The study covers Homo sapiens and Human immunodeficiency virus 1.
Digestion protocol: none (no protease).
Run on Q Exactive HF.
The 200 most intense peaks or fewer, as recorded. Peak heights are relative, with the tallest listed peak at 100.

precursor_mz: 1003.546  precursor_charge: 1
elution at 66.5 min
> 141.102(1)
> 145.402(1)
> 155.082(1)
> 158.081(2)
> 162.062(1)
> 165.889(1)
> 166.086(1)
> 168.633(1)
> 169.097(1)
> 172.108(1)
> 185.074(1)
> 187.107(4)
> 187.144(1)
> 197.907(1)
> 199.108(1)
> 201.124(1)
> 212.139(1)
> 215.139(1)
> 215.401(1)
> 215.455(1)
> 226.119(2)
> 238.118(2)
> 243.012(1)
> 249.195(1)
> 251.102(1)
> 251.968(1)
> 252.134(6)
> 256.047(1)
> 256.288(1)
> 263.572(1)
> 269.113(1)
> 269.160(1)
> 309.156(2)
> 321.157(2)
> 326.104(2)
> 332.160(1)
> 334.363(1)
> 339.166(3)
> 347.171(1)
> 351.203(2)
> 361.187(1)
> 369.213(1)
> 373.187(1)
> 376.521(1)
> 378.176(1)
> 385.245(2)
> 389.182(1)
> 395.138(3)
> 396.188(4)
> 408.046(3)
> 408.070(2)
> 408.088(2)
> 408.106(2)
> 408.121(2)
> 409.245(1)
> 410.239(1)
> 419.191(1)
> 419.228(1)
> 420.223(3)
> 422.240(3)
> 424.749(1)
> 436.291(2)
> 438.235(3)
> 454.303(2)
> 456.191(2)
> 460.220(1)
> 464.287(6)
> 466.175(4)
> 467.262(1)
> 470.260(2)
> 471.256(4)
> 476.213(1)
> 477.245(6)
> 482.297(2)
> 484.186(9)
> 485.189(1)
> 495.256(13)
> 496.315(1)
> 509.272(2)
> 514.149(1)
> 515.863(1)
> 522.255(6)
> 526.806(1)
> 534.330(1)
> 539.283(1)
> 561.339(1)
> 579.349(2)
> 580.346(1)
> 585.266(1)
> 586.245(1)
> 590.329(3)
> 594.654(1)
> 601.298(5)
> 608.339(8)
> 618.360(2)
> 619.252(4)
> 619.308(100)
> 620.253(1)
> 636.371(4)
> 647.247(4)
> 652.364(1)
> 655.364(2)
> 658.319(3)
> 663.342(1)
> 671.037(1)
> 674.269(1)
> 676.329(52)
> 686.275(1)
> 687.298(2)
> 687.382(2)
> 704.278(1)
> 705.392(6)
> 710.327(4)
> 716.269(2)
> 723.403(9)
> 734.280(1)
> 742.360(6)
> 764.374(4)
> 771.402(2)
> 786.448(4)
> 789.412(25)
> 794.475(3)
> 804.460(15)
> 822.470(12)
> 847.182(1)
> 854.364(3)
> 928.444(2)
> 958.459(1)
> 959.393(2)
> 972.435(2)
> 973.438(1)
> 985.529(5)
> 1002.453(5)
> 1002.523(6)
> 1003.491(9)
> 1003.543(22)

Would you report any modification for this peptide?
No, none to report.

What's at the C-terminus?
Residue: tyrosine (Y).

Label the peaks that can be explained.
155.08 = int. GP | 169.10 = int. SV-H2O | 187.11 = int. SV | 187.14 = a2 | 215.14 = b2 | 252.13 = int. GPP | 309.16 = int. GPPG | 339.17 = int. PPGS | 385.25 = b4 | 438.24 = int. PPGSV | 454.30 = a5 | 464.29 = b5-H2O | 482.30 = b5 | 522.26 = y5 | 561.34 = b6-H2O | 579.35 = b6 | 601.30 = y6-H2O | 618.36 = b7-H2O | 619.31 = y6 | 636.37 = b7 | 658.32 = y7-H2O | 676.33 = y7 | 705.39 = b8-H2O | 723.40 = b8 | 771.40 = y8-H2O | 789.41 = y8 | 794.48 = a9 | 804.46 = b9-H2O | 822.47 = b9 | 985.53 = precursor-H2O | 1003.54 = precursor

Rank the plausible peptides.
1) TILGPPGSVY | 0.99

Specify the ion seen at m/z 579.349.
That's b6 at m/z 579.349, in other words the first 6 residues (TILGPP), charge 1+.